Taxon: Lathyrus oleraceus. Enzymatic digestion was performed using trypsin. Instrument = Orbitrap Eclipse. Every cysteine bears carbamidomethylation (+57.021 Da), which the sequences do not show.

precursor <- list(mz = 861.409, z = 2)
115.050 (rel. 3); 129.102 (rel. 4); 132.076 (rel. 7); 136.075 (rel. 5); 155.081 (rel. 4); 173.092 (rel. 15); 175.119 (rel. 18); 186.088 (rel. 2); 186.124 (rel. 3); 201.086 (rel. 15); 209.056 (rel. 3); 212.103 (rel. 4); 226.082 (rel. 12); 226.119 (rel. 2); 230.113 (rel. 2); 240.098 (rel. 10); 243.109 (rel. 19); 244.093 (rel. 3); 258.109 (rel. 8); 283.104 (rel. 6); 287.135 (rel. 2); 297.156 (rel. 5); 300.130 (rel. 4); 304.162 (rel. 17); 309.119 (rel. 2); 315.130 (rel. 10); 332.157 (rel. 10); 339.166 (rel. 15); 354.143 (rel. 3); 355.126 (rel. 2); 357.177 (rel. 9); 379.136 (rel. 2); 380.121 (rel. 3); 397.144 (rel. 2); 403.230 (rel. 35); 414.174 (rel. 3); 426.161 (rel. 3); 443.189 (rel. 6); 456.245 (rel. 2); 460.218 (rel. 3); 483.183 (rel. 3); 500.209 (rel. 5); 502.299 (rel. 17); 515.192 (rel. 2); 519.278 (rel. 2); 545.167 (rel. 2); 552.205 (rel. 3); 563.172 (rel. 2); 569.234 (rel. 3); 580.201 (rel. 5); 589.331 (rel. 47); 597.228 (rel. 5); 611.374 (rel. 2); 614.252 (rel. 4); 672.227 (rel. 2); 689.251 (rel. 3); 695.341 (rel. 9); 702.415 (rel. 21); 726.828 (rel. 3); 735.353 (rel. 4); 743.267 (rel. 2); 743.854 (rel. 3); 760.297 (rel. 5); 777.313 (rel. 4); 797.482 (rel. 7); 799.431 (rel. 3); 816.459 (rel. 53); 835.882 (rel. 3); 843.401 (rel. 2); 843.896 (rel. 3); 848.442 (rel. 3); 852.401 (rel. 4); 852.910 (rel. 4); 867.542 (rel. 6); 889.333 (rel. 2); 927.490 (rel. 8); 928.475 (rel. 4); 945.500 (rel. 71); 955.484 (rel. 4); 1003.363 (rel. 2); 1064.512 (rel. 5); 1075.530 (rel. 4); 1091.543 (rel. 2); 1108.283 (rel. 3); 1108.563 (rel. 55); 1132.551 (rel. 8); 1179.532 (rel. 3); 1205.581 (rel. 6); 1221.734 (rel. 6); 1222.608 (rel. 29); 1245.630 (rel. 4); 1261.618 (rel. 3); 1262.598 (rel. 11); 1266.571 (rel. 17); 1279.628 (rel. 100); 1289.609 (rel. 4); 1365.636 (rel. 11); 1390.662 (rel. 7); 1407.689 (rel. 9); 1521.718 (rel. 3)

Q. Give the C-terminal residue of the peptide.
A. It is arginine (R).

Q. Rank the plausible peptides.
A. AENQGNYENLSVVER
How sure: 0.99

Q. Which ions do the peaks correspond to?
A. 136.075: imm. Y | 173.092: a2+ | 175.119: y1+ | 186.088: QG internal | 201.086: b2+ | 226.082: EN-H2O internal | 243.109: NQ internal | 244.093: EN internal | 287.135: a3+ | 300.130: NQG internal | 304.162: y2+ | 315.130: b3+ | 339.166: ENL-H2O internal | 357.177: ENL internal | 403.230: y3+ | 414.174: NQGN internal | 426.161: b4-NH3+ | 443.189: b4+ | 483.183: b5-NH3+ | 500.209: b5+ | 502.299: y4+ | 589.331: y5+ | 597.228: b6-NH3+ | 614.252: b6+ | 695.341: y12-H2O++ | 702.415: y6+ | 760.297: b7-NH3+ | 777.313: b7+ | 799.431: y7-NH3+ | 816.459: y7+ | 852.401: parent-H2O++ | 852.910: parent-H2O++ isotope | 889.333: b8-NH3+ | 927.490: y8-H2O+ | 928.475: y8-NH3+ | 945.500: y8+ | 1091.543: y9-NH3+ | 1108.563: y9+ | 1205.581: y10-NH3+ | 1222.608: y10+ | 1261.618: y11-H2O+ | 1262.598: y11-NH3+ | 1279.628: y11+ | 1390.662: y12-NH3+ | 1407.689: y12+ | 1521.718: y13+